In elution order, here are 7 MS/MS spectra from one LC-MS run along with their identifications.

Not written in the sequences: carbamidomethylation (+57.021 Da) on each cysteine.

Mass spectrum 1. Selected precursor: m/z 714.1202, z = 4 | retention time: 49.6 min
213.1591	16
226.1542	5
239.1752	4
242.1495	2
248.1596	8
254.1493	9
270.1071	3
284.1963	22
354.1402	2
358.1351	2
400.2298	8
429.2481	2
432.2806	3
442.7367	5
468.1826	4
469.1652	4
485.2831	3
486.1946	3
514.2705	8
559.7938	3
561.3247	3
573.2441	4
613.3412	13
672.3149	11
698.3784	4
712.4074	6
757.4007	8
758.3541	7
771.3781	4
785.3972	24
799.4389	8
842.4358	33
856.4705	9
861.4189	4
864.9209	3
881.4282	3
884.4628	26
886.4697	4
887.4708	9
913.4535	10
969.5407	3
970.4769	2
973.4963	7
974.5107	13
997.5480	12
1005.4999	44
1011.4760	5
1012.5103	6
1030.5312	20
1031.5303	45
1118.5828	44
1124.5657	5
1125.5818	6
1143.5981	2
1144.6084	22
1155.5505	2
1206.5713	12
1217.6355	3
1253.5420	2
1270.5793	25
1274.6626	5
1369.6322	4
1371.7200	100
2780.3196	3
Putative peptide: IVGDRPM(+15.99)VIQGNADPGVLYGSHEAITK (99%)
Fragment annotation:
213.1591	16	b2
226.1542	5	unassigned
239.1752	4	unassigned
242.1495	2	internal-IQ
248.1596	8	y2
254.1493	9	internal-PGV
270.1071	3	internal-DPG
284.1963	22	unassigned
354.1402	2	internal-SHE
358.1351	2	internal-GNAD
400.2298	8	unassigned
429.2481	2	unassigned
432.2806	3	y4
442.7367	5	b8++
468.1826	4	unassigned
469.1652	4	unassigned
485.2831	3	unassigned
486.1946	3	unassigned
514.2705	8	unassigned
559.7938	3	y10++
561.3247	3	y5
573.2441	4	unassigned
613.3412	13	unassigned
672.3149	11	unassigned
698.3784	4	y6
712.4074	6	unassigned
757.4007	8	a7
758.3541	7	unassigned
771.3781	4	unassigned
785.3972	24	b7
799.4389	8	unassigned
842.4358	33	y8
856.4705	9	a8
861.4189	4	unassigned
864.9209	3	y17++
881.4282	3	unassigned
884.4628	26	b8
886.4697	4	unassigned
887.4708	9	unassigned
913.4535	10	unassigned
969.5407	3	unassigned
970.4769	2	unassigned
973.4963	7	unassigned
974.5107	13	unassigned
997.5480	12	b9
1005.4999	44	y9
1011.4760	5	unassigned
1012.5103	6	unassigned
1030.5312	20	unassigned
1031.5303	45	unassigned
1118.5828	44	y10
1124.5657	5	unassigned
1125.5818	6	unassigned
1143.5981	2	unassigned
1144.6084	22	unassigned
1155.5505	2	unassigned
1206.5713	12	unassigned
1217.6355	3	y11
1253.5420	2	unassigned
1270.5793	25	unassigned
1274.6626	5	y12
1369.6322	4	unassigned
1371.7200	100	y13
2780.3196	3	unassigned

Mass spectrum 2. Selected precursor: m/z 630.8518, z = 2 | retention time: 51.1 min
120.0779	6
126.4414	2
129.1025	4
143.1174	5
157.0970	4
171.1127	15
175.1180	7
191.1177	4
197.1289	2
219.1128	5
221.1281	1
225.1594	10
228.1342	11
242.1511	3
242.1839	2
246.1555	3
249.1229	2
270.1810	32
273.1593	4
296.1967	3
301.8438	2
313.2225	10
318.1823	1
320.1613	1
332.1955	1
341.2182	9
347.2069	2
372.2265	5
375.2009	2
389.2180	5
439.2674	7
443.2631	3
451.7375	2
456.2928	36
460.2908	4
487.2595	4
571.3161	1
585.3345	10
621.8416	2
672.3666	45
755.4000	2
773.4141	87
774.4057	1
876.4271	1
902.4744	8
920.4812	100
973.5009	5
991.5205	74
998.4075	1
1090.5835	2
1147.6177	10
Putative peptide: LGVAFTSEPIAR (99%)
Fragment annotation:
120.0779	6	unassigned
126.4414	2	unassigned
129.1025	4	internal-GV-CO
143.1174	5	a2
157.0970	4	internal-GV
171.1127	15	b2
175.1180	7	y1
191.1177	4	internal-AF-CO
197.1289	2	unassigned
219.1128	5	internal-AF
221.1281	1	internal-FT-CO
225.1594	10	unassigned
228.1342	11	internal-GVA
242.1511	3	unassigned
242.1839	2	a3
246.1555	3	y2
249.1229	2	internal-FT
270.1810	32	b3
273.1593	4	unassigned
296.1967	3	unassigned
301.8438	2	unassigned
313.2225	10	a4
318.1823	1	internal-VAF
320.1613	1	internal-AFT
332.1955	1	unassigned
341.2182	9	b4
347.2069	2	unassigned
372.2265	5	unassigned
375.2009	2	internal-GVAF
389.2180	5	unassigned
439.2674	7	y4-NH3
443.2631	3	unassigned
451.7375	2	y8-H2O++
456.2928	36	y4
460.2908	4	unassigned
487.2595	4	y9-H2O++
571.3161	1	unassigned
585.3345	10	y5
621.8416	2	precursor-H2O++
672.3666	45	y6
755.4000	2	y7-H2O
773.4141	87	y7
774.4057	1	unassigned
876.4271	1	unassigned
902.4744	8	unassigned
920.4812	100	y8
973.5009	5	y9-H2O
991.5205	74	y9
998.4075	1	unassigned
1090.5835	2	y10
1147.6177	10	y11

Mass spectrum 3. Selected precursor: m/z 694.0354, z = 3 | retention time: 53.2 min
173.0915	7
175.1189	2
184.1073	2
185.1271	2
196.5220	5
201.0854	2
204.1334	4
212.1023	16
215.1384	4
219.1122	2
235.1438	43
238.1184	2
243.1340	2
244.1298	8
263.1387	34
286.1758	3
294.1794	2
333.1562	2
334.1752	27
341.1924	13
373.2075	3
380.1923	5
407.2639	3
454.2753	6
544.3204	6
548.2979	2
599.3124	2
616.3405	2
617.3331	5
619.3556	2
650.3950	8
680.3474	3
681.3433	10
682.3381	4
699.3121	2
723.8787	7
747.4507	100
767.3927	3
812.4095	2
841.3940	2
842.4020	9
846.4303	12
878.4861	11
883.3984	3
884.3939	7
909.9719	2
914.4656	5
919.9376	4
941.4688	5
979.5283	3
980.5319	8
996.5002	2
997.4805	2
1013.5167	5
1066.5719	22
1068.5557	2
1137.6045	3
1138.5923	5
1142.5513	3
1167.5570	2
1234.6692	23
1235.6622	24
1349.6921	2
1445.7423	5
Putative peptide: VYALTSPNPASTMPPVIHGK (99%)
Fragment annotation:
173.0915	7	unassigned
175.1189	2	unassigned
184.1073	2	internal-PN-CO
185.1271	2	internal-AL
196.5220	5	unassigned
201.0854	2	unassigned
204.1334	4	y2
212.1023	16	internal-PN
215.1384	4	internal-LT
219.1122	2	unassigned
235.1438	43	a2
238.1184	2	unassigned
243.1340	2	unassigned
244.1298	8	unassigned
263.1387	34	b2
286.1758	3	internal-ALT
294.1794	2	internal-PPV
333.1562	2	unassigned
334.1752	27	b3
341.1924	13	y3
373.2075	3	internal-ALTS
380.1923	5	internal-PNPA
407.2639	3	internal-PPVI
454.2753	6	y4
544.3204	6	internal-PPVIH
548.2979	2	b5
599.3124	2	unassigned
616.3405	2	unassigned
617.3331	5	b6-H2O
619.3556	2	unassigned
650.3950	8	y6
680.3474	3	unassigned
681.3433	10	unassigned
682.3381	4	unassigned
699.3121	2	unassigned
723.8787	7	unassigned
747.4507	100	y7
767.3927	3	unassigned
812.4095	2	unassigned
841.3940	2	unassigned
842.4020	9	unassigned
846.4303	12	b8
878.4861	11	y8
883.3984	3	unassigned
884.3939	7	unassigned
909.9719	2	unassigned
914.4656	5	unassigned
919.9376	4	unassigned
941.4688	5	unassigned
979.5283	3	y9
980.5319	8	unassigned
996.5002	2	b10-H2O
997.4805	2	unassigned
1013.5167	5	unassigned
1066.5719	22	y10
1068.5557	2	unassigned
1137.6045	3	y11
1138.5923	5	unassigned
1142.5513	3	unassigned
1167.5570	2	unassigned
1234.6692	23	y12
1235.6622	24	y12 isotope
1349.6921	2	unassigned
1445.7423	5	y14

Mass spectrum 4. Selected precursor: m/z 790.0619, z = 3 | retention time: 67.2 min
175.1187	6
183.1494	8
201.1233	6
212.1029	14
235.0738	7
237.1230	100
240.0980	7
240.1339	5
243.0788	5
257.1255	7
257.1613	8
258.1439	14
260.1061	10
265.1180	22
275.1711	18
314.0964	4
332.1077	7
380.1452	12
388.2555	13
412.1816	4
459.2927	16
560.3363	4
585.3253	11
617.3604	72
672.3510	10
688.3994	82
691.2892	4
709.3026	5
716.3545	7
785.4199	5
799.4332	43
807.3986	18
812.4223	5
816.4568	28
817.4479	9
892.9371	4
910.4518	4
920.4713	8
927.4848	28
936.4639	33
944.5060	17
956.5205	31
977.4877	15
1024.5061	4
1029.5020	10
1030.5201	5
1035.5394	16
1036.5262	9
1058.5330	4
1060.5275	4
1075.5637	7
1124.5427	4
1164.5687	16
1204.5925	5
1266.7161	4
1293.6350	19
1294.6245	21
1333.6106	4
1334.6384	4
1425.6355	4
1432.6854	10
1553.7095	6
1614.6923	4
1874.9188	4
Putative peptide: TYDESLKVVEEMQQAGTALQK (99%)
Fragment annotation:
175.1187	6	unassigned
183.1494	8	unassigned
201.1233	6	internal-SL
212.1029	14	unassigned
235.0738	7	unassigned
237.1230	100	a2
240.0980	7	unassigned
240.1339	5	unassigned
243.0788	5	unassigned
257.1255	7	internal-QQ
257.1613	8	y2-H2O
258.1439	14	y2-NH3
260.1061	10	internal-MQ
265.1180	22	b2
275.1711	18	y2
314.0964	4	internal-DES-H2O
332.1077	7	internal-DES
380.1452	12	b3
388.2555	13	y3
412.1816	4	unassigned
459.2927	16	y4
560.3363	4	y5
585.3253	11	unassigned
617.3604	72	y6
672.3510	10	unassigned
688.3994	82	y7
691.2892	4	b6-H2O
709.3026	5	b6
716.3545	7	unassigned
785.4199	5	unassigned
799.4332	43	y8-NH3
807.3986	18	unassigned
812.4223	5	unassigned
816.4568	28	y8
817.4479	9	unassigned
892.9371	4	unassigned
910.4518	4	unassigned
920.4713	8	unassigned
927.4848	28	y9-NH3
936.4639	33	b8
944.5060	17	y9
956.5205	31	unassigned
977.4877	15	unassigned
1024.5061	4	unassigned
1029.5020	10	unassigned
1030.5201	5	unassigned
1035.5394	16	b9
1036.5262	9	unassigned
1058.5330	4	y10-NH3
1060.5275	4	unassigned
1075.5637	7	y10
1124.5427	4	unassigned
1164.5687	16	b10
1204.5925	5	y11
1266.7161	4	unassigned
1293.6350	19	b11
1294.6245	21	unassigned
1333.6106	4	unassigned
1334.6384	4	unassigned
1425.6355	4	unassigned
1432.6854	10	unassigned
1553.7095	6	unassigned
1614.6923	4	unassigned
1874.9188	4	unassigned

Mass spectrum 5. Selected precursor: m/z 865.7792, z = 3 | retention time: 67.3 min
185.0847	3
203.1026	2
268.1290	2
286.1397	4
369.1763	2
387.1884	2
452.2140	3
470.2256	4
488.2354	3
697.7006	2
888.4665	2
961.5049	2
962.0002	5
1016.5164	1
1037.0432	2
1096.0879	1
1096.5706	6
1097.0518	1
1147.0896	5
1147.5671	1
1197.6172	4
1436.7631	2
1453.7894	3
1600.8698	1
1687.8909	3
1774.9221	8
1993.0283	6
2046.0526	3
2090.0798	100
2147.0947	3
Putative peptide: TTTTTPAFSSFPAIRPTPSPFASGR (90%)
Fragment annotation:
185.0847	3	unassigned
203.1026	2	b2
268.1290	2	unassigned
286.1397	4	b3-H2O
369.1763	2	unassigned
387.1884	2	b4-H2O
452.2140	3	unassigned
470.2256	4	unassigned
488.2354	3	b5-H2O
697.7006	2	unassigned
888.4665	2	unassigned
961.5049	2	y18++
962.0002	5	unassigned
1016.5164	1	y10
1037.0432	2	unassigned
1096.0879	1	unassigned
1096.5706	6	unassigned
1097.0518	1	unassigned
1147.0896	5	unassigned
1147.5671	1	unassigned
1197.6172	4	unassigned
1436.7631	2	y14-NH3
1453.7894	3	y14
1600.8698	1	y15
1687.8909	3	y16
1774.9221	8	y17
1993.0283	6	y19
2046.0526	3	unassigned
2090.0798	100	y20
2147.0947	3	unassigned

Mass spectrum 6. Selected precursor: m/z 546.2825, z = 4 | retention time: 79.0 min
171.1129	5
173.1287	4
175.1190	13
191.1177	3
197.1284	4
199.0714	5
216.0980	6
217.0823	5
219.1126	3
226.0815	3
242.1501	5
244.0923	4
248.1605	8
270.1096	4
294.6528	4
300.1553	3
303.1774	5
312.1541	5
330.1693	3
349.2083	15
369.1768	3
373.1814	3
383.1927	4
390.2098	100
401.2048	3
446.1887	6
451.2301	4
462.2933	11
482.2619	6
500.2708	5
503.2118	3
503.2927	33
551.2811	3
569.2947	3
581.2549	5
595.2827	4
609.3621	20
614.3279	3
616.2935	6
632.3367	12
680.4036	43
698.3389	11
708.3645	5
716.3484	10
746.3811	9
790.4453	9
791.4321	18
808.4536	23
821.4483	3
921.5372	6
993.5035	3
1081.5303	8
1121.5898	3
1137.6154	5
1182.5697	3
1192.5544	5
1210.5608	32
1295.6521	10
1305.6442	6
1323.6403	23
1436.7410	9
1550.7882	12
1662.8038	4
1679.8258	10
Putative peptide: SDKDGLGSIAHEILNEISQR (99%)
Fragment annotation:
171.1129	5	internal-GL
173.1287	4	unassigned
175.1190	13	y1
191.1177	3	unassigned
197.1284	4	unassigned
199.0714	5	unassigned
216.0980	6	internal-SQ
217.0823	5	unassigned
219.1126	3	unassigned
226.0815	3	internal-NE-H2O
242.1501	5	unassigned
244.0923	4	internal-NE
248.1605	8	unassigned
270.1096	4	unassigned
294.6528	4	unassigned
300.1553	3	unassigned
303.1774	5	y2
312.1541	5	unassigned
330.1693	3	unassigned
349.2083	15	unassigned
369.1768	3	unassigned
373.1814	3	y3-NH3
383.1927	4	unassigned
390.2098	100	y3
401.2048	3	unassigned
446.1887	6	b4
451.2301	4	internal-IAHE
462.2933	11	unassigned
482.2619	6	unassigned
500.2708	5	unassigned
503.2118	3	b5
503.2927	33	y4
551.2811	3	unassigned
569.2947	3	unassigned
581.2549	5	unassigned
595.2827	4	unassigned
609.3621	20	unassigned
614.3279	3	y5-H2O
616.2935	6	b6
632.3367	12	y5
680.4036	43	unassigned
698.3389	11	unassigned
708.3645	5	unassigned
716.3484	10	unassigned
746.3811	9	y6
790.4453	9	unassigned
791.4321	18	unassigned
808.4536	23	unassigned
821.4483	3	unassigned
921.5372	6	unassigned
993.5035	3	unassigned
1081.5303	8	b11
1121.5898	3	unassigned
1137.6154	5	unassigned
1182.5697	3	a12
1192.5544	5	b12-H2O
1210.5608	32	b12
1295.6521	10	unassigned
1305.6442	6	b13-H2O
1323.6403	23	unassigned
1436.7410	9	b14
1550.7882	12	b15
1662.8038	4	b16-NH3
1679.8258	10	b16

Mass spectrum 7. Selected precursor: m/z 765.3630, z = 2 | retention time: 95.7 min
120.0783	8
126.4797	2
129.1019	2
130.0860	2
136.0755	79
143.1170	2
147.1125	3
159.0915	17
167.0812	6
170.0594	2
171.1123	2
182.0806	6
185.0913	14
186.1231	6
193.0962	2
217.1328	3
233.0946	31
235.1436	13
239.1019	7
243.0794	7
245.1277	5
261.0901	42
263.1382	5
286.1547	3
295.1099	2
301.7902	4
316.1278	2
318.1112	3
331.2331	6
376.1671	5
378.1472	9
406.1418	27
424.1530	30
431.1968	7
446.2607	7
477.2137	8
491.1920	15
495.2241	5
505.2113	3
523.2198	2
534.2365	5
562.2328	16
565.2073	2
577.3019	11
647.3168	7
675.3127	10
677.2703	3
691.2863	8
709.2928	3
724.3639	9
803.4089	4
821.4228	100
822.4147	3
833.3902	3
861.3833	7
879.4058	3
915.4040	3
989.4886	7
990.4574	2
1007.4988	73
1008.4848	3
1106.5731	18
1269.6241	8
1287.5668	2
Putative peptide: EMYVWPFMDALK (99%)
Fragment annotation:
120.0783	8	Imm-F
126.4797	2	unassigned
129.1019	2	y1-H2O
130.0860	2	y1-NH3
136.0755	79	Imm-Y
143.1170	2	unassigned
147.1125	3	y1
159.0915	17	Imm-W
167.0812	6	unassigned
170.0594	2	unassigned
171.1123	2	unassigned
182.0806	6	unassigned
185.0913	14	unassigned
186.1231	6	unassigned
193.0962	2	unassigned
217.1328	3	internal-PF-CO
233.0946	31	a2
235.1436	13	internal-YV-CO
239.1019	7	unassigned
243.0794	7	b2-H2O
245.1277	5	internal-PF
261.0901	42	b2
263.1382	5	internal-YV
286.1547	3	internal-VW
295.1099	2	internal-MY
301.7902	4	unassigned
316.1278	2	unassigned
318.1112	3	internal-MDA
331.2331	6	y3
376.1671	5	internal-PFM
378.1472	9	unassigned
406.1418	27	b3-H2O
424.1530	30	b3
431.1968	7	internal-MDAL
446.2607	7	y4
477.2137	8	unassigned
491.1920	15	internal-PFMD
495.2241	5	a4
505.2113	3	b4-H2O
523.2198	2	b4
534.2365	5	unassigned
562.2328	16	internal-PFMDA
565.2073	2	unassigned
577.3019	11	y5
647.3168	7	unassigned
675.3127	10	internal-PFMDAL
677.2703	3	unassigned
691.2863	8	b5-H2O
709.2928	3	b5
724.3639	9	y6
803.4089	4	y7-H2O
821.4228	100	y7
822.4147	3	unassigned
833.3902	3	unassigned
861.3833	7	unassigned
879.4058	3	unassigned
915.4040	3	unassigned
989.4886	7	y8-H2O
990.4574	2	unassigned
1007.4988	73	y8
1008.4848	3	unassigned
1106.5731	18	y9
1269.6241	8	y10
1287.5668	2	unassigned

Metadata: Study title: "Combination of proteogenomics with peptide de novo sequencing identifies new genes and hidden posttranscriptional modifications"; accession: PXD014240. Species of origin: Sordaria macrospora. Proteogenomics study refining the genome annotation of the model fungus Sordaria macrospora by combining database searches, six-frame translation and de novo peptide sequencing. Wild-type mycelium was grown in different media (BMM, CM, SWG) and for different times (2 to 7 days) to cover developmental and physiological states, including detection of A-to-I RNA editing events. The sample: strain: R19027 (wild type); genotype: wild type; genome: PRJNA391581; material: mycelium; time: 7 days; medium: BMM liquid medium; method: trypsin digestion, pH 8. The protease used was trypsin.